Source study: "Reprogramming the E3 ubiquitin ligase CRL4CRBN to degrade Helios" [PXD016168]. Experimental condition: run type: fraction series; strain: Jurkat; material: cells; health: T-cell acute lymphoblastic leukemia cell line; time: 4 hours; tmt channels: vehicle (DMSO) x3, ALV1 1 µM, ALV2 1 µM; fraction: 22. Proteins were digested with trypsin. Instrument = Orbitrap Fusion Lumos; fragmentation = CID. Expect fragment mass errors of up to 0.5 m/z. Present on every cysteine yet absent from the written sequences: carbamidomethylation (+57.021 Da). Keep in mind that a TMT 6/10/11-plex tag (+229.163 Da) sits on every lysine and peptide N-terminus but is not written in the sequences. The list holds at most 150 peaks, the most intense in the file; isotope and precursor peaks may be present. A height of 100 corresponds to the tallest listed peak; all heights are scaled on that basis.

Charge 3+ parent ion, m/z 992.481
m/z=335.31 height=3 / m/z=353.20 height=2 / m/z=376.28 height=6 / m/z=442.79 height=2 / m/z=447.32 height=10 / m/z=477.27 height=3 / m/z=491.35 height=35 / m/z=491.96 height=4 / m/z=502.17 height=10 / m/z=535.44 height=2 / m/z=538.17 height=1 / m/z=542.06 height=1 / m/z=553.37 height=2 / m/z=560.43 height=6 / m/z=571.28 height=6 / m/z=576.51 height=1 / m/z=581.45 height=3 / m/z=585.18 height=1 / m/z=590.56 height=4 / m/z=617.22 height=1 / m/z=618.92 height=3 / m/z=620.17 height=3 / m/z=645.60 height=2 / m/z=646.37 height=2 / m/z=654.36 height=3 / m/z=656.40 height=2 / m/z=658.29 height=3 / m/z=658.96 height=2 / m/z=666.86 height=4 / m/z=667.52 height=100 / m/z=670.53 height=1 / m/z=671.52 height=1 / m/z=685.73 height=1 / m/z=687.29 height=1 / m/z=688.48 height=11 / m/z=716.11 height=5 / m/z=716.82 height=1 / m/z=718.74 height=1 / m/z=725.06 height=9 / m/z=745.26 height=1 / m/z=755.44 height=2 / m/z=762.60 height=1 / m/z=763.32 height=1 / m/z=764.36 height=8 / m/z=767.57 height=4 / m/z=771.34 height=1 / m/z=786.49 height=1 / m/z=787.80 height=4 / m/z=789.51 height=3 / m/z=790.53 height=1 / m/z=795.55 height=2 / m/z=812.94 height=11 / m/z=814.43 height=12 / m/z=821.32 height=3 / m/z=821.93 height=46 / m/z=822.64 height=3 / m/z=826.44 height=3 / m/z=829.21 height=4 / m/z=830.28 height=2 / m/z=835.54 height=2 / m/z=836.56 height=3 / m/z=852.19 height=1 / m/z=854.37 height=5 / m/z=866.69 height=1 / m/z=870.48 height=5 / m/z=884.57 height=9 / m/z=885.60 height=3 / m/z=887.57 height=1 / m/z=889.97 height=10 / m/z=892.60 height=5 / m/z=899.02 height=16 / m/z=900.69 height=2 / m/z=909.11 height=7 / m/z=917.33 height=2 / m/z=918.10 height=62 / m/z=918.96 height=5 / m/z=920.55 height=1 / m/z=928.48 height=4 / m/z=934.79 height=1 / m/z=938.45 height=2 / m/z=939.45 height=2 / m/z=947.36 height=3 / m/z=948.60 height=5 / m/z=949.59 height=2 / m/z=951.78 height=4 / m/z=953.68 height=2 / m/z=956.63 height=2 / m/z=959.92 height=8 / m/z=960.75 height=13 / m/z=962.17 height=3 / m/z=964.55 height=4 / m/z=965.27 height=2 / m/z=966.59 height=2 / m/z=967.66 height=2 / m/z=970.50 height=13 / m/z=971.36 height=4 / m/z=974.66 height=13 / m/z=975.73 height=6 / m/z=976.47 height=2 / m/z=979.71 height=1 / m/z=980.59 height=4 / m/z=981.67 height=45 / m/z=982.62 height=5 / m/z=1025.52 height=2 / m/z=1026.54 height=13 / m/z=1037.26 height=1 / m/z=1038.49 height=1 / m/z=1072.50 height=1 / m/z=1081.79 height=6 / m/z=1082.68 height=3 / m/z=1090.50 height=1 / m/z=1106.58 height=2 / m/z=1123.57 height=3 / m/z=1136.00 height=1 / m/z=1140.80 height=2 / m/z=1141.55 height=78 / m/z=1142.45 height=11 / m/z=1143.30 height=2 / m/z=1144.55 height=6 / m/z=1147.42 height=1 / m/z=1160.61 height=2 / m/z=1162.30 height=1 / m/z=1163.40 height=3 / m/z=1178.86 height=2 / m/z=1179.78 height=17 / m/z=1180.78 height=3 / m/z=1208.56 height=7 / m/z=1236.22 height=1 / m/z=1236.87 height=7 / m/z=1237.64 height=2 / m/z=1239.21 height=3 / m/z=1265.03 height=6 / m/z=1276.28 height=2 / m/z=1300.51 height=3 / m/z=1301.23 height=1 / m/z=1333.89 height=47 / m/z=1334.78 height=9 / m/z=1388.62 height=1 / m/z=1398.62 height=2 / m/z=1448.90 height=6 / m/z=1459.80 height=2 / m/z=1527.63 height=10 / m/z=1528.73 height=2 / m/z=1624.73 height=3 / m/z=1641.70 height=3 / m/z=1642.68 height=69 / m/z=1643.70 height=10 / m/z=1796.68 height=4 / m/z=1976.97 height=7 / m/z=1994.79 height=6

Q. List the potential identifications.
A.
1) GHETCPDDPCEDPGPTPPVQLAK (confident, 99%)

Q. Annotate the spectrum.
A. 376.28 y1, 447.32 y2, 560.43 y3, 688.48 y4, 884.57 y6, 442.79 y6(2+), 981.67 y7, 491.35 y7(2+), 1179.78 y9, 1236.87 y10, 618.92 y10(2+), 1333.89 y11, 667.52 y11(2+), 1448.90 y12, 725.06 y12(2+), 789.51 y13(2+), 918.10 y15(2+), 1081.79 y18(2+), 553.37 b3, 654.36 b4, 814.43 b5, 1026.54 b7, 1141.55 b8, 571.28 b8(2+), 1398.62 b10, 1527.63 b11, 764.36 b11(2+), 1642.68 b12, 821.93 b12(2+), 870.48 b13(2+), 1796.68 b14, 899.02 b14(2+), 947.36 b15(2+), 1994.79 b16, 1144.55 b19(2+), 1208.56 b20(2+), 1265.03 b21(2+), 1123.57 b8-H2O, 812.94 b12-H2O(2+), 889.97 b14-H2O(2+), 938.45 b15-H2O(2+), 885.60 y6 isotope, 982.62 y7 isotope, 1142.45 b8 isotope, 1180.78 y9 isotope, 1334.78 y11 isotope, 1528.73 b11 isotope, 1643.70 b12 isotope